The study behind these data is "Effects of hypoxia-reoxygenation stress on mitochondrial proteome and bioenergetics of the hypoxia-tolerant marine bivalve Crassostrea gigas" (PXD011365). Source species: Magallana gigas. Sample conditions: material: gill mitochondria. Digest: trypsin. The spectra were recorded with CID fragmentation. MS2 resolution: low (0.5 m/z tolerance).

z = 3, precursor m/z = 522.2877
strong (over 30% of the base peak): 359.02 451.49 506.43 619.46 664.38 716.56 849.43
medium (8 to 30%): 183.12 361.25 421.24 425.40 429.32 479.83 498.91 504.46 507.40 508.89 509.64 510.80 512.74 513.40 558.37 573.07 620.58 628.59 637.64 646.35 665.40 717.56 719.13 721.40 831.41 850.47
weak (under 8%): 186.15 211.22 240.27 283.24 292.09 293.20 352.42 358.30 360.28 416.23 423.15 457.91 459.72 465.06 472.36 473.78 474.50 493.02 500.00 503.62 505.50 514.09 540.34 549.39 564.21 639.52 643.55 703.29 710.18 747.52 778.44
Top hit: AGYEKDGKPLFIAR (prob. 99%)
Calculated monoisotopic mass: 1563.8409 Da | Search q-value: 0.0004 | Stretches of unproven order: F11-R14
Peak labels:
- 359.02: y6++
- 716.56: y6
- 506.43: y4
- 619.46: y5
- 664.38: b6
- 451.49: y8++
- 849.43: b8
- 498.91: y13+++
- 508.89: y9++
- 479.83: y12+++
- 717.56: y6 13C
- 507.40: y4 13C
- 573.07: y10++
- 637.64: y11++
- 719.13: y12++
- 361.25: b7++
- 721.40: b7
- 421.24: b4
- 850.47: b8 13C
- 425.40: b8++ or y11+++
- 665.40: b6 13C
- 628.59: y11-H2O++
- 646.35: b6-H2O
- 620.58: y5 13C
- 549.39: b5
- 747.52: y13++